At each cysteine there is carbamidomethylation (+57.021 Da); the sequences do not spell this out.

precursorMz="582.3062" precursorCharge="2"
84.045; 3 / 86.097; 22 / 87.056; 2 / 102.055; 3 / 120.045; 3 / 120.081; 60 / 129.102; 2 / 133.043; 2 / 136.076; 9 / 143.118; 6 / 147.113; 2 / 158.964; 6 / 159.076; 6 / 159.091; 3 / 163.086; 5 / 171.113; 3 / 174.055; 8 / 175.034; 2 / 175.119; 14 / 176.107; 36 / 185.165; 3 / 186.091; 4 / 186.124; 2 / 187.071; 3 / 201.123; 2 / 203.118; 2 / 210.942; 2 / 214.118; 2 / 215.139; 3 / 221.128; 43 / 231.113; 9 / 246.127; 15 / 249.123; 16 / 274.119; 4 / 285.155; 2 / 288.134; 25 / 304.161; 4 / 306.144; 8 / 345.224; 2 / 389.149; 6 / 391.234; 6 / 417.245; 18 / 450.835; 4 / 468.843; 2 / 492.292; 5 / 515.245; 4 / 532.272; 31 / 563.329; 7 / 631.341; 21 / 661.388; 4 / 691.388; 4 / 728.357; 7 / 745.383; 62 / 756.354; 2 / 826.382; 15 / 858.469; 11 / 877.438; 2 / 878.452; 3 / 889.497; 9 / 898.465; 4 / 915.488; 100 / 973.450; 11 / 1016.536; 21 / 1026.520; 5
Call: FTGLNVDLER
Probability: 0.99
Modifications: none
Explained intensity: 71%
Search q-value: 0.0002
Protein: Zinc-ribbon domain-containing protein (NCAV_1500, A0A2K5ASN7)
Location: 7-16
Taxon: Candidatus Nitrosocaldus
Precursor neutral mass: 1162.598 Da
Stretches of unproven order: none
Explained peaks:
ion	m/z
y1 +R	175.12
y2 +E	304.16
y3 +L	417.25
y4 +D	532.27
y5 +V	631.34
y6 +N	745.38
y7 +L	858.47
y8 +G	915.49
y9 +T	1016.54
b2 +FT	249.12
b3 +G	306.14
y6-NH3	728.36
y8-NH3	898.47
b2-H2O	231.11
b3-H2O	288.13
a2	221.13
internal GL-CO	143.12
internal TG	159.08
internal GL	171.11
internal NV-CO	186.12
internal NV	214.12
internal GLN	285.16
E-H2O immonium	84.05
L/I immonium	86.10
N immonium	87.06
E immonium	102.06
F immonium	120.08

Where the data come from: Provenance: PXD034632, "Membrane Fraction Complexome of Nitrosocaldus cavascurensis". The sample comes from Candidatus Nitrosocaldus cavascurensis. The sample: material: cell membrane fraction; medium: freshwater medium with 1 mM ammonium chloride and 1 mM pyruvate; setting: bioreactor batch culture at 68 °C, pH 7.0; extract: n-dodecyl-beta-D-maltoside solubilized membrane proteins, blue-native PAGE gel bands. Digestion protease: trypsin. Instrument | Q Exactive HF. These are deconvoluted peaks, so an ion of higher charge, the precursor included, can appear at its 1+ m/z.